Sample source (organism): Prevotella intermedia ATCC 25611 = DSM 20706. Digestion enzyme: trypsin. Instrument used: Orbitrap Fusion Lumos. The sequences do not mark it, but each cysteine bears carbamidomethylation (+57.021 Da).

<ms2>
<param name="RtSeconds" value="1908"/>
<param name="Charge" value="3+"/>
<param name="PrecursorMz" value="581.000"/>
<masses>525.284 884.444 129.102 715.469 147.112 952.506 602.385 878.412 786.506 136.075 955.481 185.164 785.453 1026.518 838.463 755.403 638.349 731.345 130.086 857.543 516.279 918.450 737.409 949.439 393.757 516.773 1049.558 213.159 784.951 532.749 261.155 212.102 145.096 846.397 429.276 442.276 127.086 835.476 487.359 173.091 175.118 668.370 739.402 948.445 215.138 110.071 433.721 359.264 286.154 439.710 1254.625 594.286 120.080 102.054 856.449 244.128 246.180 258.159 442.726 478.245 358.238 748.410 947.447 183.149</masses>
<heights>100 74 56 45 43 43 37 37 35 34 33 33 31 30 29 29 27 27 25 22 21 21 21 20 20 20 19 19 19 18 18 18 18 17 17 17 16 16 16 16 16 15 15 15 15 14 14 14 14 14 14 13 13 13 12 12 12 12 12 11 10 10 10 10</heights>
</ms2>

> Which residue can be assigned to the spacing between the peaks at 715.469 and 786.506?
With a residue mass of 71.037, alanine (A) matches the gap of 71.037.

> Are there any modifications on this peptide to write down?
No.

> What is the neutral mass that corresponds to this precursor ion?
The calculation (m/z − 1.00728) × 3 returns 1739.978 Da.

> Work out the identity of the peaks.
884.444 is b8, 129.102 is y1-H2O, 715.469 is y6, 147.112 is y1, 602.385 is y5, 786.506 is y7, 955.481 is b9, 185.164 is internal LV-CO, 785.453 is y14++ M+1, 1026.518 is b10, 755.403 is b7, 130.086 is y1-NH3, 857.543 is y8, 393.757 is y7++, 213.159 is internal LV, 784.951 is y14++, 145.096 is a2, 429.276 is y8++, 442.276 is b4, 835.476 is y15++, 487.359 is y4, 173.091 is b2, 668.370 is b6, 739.402 is b14-H2O++, 215.138 is internal TL, 433.721 is b8-H2O++, 359.264 is y3, 1254.625 is b12, 102.054 is imm E, 856.449 is a8, 244.128 is internal DK, 246.180 is y2, 442.726 is b8++, 478.245 is b9++, 358.238 is y6++, 748.410 is b14++

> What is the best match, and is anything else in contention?
ATLRPESEAALDKLVK
ID confidence: 0.99
Probably mixed in: IPNTVTYIGGK, 2+, precursor 581.83. Ions: 261.155 is y3, 638.349 is y6, 838.463 is y8, 952.506 is y9, 1049.558 is y10